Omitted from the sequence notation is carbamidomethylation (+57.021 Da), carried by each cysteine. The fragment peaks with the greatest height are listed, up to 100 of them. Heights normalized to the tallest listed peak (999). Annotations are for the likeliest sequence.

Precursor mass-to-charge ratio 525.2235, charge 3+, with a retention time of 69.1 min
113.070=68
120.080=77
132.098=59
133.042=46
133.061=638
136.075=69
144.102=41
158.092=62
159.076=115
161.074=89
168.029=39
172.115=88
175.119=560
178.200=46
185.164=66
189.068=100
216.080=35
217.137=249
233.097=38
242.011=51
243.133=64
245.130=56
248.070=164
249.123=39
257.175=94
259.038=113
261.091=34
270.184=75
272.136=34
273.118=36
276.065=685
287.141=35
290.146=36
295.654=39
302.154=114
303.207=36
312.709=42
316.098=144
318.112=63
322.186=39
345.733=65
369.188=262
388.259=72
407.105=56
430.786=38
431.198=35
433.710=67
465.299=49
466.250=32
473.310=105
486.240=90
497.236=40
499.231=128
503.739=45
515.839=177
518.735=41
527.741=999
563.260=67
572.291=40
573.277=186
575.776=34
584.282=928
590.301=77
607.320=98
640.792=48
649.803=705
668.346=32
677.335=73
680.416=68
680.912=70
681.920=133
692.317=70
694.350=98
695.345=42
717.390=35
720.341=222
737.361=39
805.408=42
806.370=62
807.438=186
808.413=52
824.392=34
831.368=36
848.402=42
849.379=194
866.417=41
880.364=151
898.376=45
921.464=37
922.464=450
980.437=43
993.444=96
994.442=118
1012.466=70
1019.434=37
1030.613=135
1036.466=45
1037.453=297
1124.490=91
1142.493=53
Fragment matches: 175.119 [y1+ +R]; 290.146 [y2+ +D]; 590.301 [y5+ +SGR]; 295.654 [y5++]; 369.188 [y6++ +F]; 866.417 [y7+ +E]; 433.710 [y7++]; 499.231 [y8++ +M]; 527.741 [y9++ +G]; 584.282 [y10++ +L]; 649.803 [y11++ +M]; 276.065 [b2+ +DC]; 407.105 [b3+ +M]; 158.092 [y1-NH3+]; 272.136 [y2-H2O+]; 273.118 [y2-NH3+]; 486.240 [y4-NH3+]; 243.133 [y4-H2O++]; 572.291 [y5-H2O+]; 573.277 [y5-NH3+]; 287.141 [y5-NH3++]; 720.341 [y6-NH3+]; 848.402 [y7-H2O+]; 849.379 [y7-NH3+]; 1036.466 [y9-H2O+]; 1037.453 [y9-NH3+]; 518.735 [y9-H2O++]; 575.776 [y10-NH3++]; 640.792 [y11-H2O++]; 248.070 [a2+]; 161.074 [internal-GM-CO]; 189.068 [internal-GM]; 217.137 [internal-ML-CO]; 233.097 [internal-ME-CO]; 245.130 [internal-ML]; 261.091 [internal-ME]; 302.154 [internal-MLG]; 318.112 [internal-GME]; 431.198 [internal-LGME]; 120.080 [imm. F]; 133.042 [imm. C(cam)]
Rank 1: DCMLGMEFSGRDR (confidence 0.99)
Mods: only the fixed ones | Error: +0.2 ppm | Matched intensity: 58% | Bonds covered: 9 of 12 | Taxon: Mus musculus

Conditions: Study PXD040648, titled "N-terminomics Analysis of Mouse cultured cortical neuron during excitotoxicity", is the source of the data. This one is from Mus musculus. Recorded for this sample: strain: C57BL/6; material: primary cortical neurons (embryonic, 7 days in vitro); medium: neurobasal medium with B27; extract: N-terminal peptide enrichment (TAILS); fraction: fraction 1. Protease for the digest: trypsin. Mass spectrometer LTQ Orbitrap, fragmentation HCD.